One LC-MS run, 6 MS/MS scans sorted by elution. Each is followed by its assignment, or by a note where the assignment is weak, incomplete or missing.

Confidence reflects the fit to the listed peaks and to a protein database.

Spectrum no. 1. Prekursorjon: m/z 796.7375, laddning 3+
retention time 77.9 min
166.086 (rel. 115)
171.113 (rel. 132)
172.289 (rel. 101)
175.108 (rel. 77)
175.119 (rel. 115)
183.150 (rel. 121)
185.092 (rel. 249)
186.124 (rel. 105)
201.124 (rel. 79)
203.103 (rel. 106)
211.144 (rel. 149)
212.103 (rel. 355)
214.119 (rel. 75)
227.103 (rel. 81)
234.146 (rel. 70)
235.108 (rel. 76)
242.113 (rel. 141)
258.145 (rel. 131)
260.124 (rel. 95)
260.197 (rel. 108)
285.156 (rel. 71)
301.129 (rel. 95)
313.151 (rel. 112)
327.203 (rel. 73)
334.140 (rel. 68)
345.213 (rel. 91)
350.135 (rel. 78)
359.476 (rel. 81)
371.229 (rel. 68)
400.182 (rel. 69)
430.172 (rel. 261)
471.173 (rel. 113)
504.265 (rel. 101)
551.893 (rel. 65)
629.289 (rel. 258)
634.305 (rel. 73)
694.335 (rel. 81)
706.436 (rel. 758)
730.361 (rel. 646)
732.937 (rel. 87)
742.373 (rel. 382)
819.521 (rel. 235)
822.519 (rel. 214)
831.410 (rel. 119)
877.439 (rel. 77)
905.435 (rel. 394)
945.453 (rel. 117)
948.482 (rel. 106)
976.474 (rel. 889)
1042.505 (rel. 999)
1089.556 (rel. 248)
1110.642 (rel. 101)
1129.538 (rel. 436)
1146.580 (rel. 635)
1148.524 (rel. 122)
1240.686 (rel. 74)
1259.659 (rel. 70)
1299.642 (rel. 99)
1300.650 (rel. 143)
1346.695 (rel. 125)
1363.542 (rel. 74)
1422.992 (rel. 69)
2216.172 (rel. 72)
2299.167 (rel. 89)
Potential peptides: {"ERDID[Methyl]VYAIGLSPNTPEDELK": "25%", "ERD[Methyl]IDVYAIGLSPNTPEDELK": "25%", "ER[Methyl]DIDVYAIGLSPNTPEDELK": "15%", "E[Methyl]RDIDVYAIGLSPNTPEDELK": "10%", "another sequence or form": "25%"}
Too few site-determining ions to place the modification firmly.
Ions assigned, taking the likeliest candidate: 171.11: internal IG, 185.09: internal SP, 201.12: internal LS, 212.10: internal PN, 227.10: internal PE, 235.11: internal YA, 258.15: internal GLS, 260.20: y2, 313.15: b5-18^2, 371.23: y3-18, 400.18: internal SPNT, 471.17: internal PEDE, 504.27: y4, 730.36: y6, 742.37: b6, 831.41: y7, 877.44: a7, 905.44: b7, 945.45: y8, 948.48: a8, 976.47: b8, 1042.51: y9, 1089.56: b9, 1129.54: y10, 1146.58: b10, 1259.66: b11, 1299.64: y12, 1300.65: y12 M+1, 1346.70: b12

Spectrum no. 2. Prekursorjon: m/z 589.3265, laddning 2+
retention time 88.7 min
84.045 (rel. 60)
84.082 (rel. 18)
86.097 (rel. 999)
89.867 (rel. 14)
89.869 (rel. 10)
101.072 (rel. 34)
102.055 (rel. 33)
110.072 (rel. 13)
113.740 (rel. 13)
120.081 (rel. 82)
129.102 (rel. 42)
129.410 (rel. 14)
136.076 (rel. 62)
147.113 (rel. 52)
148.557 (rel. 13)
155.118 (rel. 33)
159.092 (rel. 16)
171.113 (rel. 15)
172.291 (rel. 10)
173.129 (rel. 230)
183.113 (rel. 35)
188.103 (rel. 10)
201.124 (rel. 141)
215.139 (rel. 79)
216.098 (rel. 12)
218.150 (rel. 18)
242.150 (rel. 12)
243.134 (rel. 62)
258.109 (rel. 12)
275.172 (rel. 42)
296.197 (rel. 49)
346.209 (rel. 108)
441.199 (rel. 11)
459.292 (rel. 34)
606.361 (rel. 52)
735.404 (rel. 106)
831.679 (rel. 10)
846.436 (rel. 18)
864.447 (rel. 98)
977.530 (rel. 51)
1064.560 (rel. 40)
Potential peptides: unknown

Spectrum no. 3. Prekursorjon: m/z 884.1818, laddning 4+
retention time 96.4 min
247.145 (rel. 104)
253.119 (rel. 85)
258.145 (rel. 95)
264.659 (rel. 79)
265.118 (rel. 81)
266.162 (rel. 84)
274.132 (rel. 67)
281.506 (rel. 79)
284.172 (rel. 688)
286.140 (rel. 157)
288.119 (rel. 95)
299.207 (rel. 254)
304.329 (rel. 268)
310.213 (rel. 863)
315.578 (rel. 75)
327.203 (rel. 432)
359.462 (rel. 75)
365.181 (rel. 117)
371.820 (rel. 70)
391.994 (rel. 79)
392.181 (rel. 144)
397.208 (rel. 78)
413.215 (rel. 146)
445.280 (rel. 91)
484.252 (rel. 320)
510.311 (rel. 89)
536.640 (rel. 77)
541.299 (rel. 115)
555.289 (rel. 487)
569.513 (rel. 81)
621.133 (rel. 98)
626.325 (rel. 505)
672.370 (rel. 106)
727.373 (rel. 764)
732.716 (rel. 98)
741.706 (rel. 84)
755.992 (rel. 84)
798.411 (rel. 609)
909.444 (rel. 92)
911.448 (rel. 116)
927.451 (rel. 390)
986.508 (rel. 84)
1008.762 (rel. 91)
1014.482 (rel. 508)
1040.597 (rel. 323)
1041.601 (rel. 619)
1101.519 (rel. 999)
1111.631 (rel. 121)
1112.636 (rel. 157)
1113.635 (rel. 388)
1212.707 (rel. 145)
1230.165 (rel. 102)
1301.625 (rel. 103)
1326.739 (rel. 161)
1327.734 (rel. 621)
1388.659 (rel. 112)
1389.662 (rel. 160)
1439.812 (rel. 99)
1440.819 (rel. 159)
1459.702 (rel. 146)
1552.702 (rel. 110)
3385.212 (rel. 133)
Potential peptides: {"EGVPLVYESFNWNHGVFVASSLSSEATAAAEHK": "90%"}
Ions assigned: 247.15: internal VF, 258.15: a3, 266.16: y2-18, 284.17: y2, 286.14: b3, 288.12: internal SEA, 310.21: internal VPL, 365.18: b4-18, 392.18: internal VYE, 413.22: y3, 484.25: y4, 555.29: y5, 626.33: y6, 727.37: y7, 798.41: y8, 909.44: y9-18, 927.45: y9, 1014.48: y10, 1101.52: y11, 1301.63: y13, 1388.66: y14, 1389.66: y14 M+1, 1459.70: y15

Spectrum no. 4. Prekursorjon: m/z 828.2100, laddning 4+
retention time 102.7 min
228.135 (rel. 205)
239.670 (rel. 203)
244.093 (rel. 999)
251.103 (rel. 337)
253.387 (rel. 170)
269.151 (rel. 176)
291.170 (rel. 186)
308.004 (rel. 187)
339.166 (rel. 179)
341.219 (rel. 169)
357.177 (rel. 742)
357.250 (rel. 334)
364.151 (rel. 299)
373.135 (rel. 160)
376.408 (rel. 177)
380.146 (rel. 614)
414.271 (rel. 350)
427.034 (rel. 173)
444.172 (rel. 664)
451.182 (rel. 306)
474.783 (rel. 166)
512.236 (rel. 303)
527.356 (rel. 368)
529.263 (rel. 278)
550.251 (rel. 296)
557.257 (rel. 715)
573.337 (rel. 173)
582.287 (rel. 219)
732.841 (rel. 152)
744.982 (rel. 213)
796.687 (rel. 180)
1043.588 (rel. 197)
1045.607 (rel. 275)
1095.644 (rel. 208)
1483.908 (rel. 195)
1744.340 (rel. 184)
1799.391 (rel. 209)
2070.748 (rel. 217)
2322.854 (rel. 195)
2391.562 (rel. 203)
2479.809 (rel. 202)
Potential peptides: {"AEENILSYEAVVQHELQYTRPVIVLGPLK selected as M+1": "90%"}
Ions assigned: 339.17: internal ENI-18, 341.22: internal NIL, 357.18: internal ENI, 357.25: y3, 364.15: internal YEA, 373.14: internal EEN, 380.15: internal SYE, 414.27: y4, 444.17: b4, 451.18: internal SYEA, 527.36: y5, 529.26: a5, 557.26: b5, 1045.61: y18^2, 1483.91: y13

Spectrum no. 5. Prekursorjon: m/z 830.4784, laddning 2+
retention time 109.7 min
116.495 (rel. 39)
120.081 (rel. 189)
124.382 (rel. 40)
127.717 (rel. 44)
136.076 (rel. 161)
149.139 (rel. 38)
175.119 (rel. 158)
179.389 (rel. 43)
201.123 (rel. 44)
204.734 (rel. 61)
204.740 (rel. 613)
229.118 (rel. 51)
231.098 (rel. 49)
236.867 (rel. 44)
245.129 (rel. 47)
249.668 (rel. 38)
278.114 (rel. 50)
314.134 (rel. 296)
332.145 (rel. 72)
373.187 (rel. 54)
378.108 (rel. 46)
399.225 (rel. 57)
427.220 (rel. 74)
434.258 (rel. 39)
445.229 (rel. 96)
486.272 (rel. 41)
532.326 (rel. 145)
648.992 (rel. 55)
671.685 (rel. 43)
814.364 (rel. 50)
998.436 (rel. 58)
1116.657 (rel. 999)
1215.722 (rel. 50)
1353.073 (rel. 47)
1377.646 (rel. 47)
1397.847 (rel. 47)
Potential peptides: {"ETTLVPFQIVPLFR": "90%"}
Ions assigned: 120.08: imm F, 175.12: y1, 231.10: b2, 245.13: internal PF, 314.13: b3-18, 332.15: b3, 373.19: internal PFQ, 427.22: b4-18, 445.23: b4, 486.27: internal PFQI, 532.33: y4, 1116.66: y9, 1215.72: y10

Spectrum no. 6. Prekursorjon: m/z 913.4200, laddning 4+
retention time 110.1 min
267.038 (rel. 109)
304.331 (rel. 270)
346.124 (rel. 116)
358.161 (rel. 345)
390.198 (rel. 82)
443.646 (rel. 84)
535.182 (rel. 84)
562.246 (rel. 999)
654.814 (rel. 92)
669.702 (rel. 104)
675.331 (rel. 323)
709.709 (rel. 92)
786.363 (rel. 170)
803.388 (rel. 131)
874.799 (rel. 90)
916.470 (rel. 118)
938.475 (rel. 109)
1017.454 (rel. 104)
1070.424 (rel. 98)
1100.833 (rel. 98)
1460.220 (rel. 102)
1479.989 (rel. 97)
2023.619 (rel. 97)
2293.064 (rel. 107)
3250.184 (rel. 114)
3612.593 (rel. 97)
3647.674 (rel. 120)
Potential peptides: {"DEIISMFHPEESPHMFDVVSEEFLQLGDENK selected as M+2": "60%", "another sequence or form": "40%"}
Ions assigned: 346.12: internal EES, 358.16: b3, 390.20: y3, 562.25: y5, 675.33: y6, 786.36: y7-17, 803.39: y7, 916.47: y8

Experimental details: Digestion: trypsin. Data were collected on Q Exactive.